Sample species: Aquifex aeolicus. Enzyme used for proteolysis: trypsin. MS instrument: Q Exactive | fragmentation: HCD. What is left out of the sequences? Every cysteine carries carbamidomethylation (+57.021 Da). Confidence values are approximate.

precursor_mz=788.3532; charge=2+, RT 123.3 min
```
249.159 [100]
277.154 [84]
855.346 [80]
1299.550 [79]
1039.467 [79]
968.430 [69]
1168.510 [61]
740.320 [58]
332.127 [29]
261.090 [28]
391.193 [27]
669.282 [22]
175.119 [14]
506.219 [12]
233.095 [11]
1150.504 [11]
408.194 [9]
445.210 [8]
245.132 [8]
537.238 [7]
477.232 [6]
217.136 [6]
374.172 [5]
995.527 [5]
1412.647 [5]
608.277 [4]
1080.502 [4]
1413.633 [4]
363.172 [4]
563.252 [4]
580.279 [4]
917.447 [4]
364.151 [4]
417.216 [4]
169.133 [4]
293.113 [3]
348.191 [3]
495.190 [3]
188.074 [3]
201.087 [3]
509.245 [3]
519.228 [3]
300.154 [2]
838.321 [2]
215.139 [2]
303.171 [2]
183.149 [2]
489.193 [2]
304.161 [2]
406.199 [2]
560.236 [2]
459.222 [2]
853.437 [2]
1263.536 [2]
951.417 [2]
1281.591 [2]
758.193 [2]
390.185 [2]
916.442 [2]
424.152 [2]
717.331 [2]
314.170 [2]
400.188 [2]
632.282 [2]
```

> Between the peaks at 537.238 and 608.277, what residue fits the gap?
A difference of 71.039 is observed; it matches alanine (A), residue mass 71.037.

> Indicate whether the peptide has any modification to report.
No modification to report.

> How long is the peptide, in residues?
It has 13 residues.

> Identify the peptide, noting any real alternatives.
YLMEALDAYDSER, confident, 99%

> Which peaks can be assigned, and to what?
y1 175.12 | internal-EA 201.09 | internal-LM-CO 217.14 | internal-ME-CO 233.10 | internal-LM 245.13 | a2 249.16 | internal-ME 261.09 | b2 277.15 | internal-ALD 300.15 | y2 304.16 | internal-EAL 314.17 | internal-MEA 332.13 | internal-LME 374.17 | b3-H2O 390.19 | y3 391.19 | b3 408.19 | internal-LMEA 445.21 | y4-NH3 489.19 | y4 506.22 | a4 509.25 | b4-H2O 519.23 | b4 537.24 | a5 580.28 | b5 608.28 | y5 669.28 | y6 740.32 | y7-NH3 838.32 | y7 855.35 | y8 968.43 | y9 1039.47 | y10-H2O 1150.50 | y10 1168.51 | y11 1299.55